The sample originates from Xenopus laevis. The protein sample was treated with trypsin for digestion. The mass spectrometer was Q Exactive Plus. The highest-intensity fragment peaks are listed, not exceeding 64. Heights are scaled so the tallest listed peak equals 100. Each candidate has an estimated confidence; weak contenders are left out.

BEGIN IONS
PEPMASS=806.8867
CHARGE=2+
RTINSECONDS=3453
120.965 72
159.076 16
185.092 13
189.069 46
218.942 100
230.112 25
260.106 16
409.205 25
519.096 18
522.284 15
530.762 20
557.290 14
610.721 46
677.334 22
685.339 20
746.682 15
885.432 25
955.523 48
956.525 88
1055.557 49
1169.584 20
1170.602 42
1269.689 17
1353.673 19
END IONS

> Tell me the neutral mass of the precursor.
Mass (neutral) 1611.759 Da, computed as (m/z − 1.00728) × 2.

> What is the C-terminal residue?
Lysine, written K.

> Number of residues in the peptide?
Residues: 15.

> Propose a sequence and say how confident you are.
MGAPSNGLAEYLFDK
Probability: 0.99

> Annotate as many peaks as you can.
189.069 → b2
260.106 → b3
409.205 → y3
522.284 → y4
677.334 → y12++
885.432 → y7
1055.557 → y9
1169.584 → y10
1353.673 → y12

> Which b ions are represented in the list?
b2 and b3.

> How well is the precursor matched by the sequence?
The theoretical value, m/z 806.8874, yields a relative error of -0.9 ppm.